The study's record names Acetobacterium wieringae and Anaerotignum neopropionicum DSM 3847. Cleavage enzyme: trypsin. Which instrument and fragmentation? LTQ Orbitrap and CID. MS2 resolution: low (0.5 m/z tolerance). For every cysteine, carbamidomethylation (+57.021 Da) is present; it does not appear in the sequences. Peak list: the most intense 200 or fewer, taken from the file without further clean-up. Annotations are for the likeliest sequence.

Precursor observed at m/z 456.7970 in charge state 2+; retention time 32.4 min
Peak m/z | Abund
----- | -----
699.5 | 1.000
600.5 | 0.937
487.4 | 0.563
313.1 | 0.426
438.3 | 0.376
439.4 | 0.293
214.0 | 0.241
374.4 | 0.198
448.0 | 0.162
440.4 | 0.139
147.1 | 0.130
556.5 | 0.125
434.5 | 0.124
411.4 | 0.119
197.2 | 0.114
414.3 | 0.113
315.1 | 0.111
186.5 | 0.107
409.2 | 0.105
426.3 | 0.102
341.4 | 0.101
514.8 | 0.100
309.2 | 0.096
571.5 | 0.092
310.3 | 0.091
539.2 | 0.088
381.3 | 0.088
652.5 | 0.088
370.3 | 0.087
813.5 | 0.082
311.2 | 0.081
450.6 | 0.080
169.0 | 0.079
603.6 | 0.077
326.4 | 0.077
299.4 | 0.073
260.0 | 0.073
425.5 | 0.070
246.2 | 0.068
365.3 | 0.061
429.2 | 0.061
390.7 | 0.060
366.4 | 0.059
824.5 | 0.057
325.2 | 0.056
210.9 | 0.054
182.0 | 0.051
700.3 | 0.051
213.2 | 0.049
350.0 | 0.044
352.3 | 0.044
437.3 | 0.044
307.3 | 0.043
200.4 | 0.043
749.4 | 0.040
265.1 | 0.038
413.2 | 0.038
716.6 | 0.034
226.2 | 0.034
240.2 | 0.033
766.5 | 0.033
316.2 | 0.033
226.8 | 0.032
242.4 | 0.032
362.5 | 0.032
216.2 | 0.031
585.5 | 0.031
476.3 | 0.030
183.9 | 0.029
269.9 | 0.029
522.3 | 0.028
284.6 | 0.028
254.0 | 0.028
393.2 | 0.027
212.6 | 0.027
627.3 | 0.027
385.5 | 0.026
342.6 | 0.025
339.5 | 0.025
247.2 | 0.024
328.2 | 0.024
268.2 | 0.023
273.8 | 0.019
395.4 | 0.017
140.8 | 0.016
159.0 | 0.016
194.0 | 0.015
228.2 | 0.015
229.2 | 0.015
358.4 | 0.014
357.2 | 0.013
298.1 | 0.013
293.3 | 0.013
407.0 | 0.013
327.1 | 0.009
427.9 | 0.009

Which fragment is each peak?
y1 +K 147.1, y3 +NI 374.4, y4 +I 487.4, y5 +L 600.5, y6 +V 699.5, y7 +N 813.5, b2 +VN 214.0, b3 +V 313.1, b4 +L 426.3, b7 +INI 766.5, b2-NH3 197.2, b4-NH3 409.2, b5-NH3 522.3, b7-NH3 749.4, precursor-H2O++ 448.0

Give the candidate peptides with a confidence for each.
#1 VNVLINIK (0.99)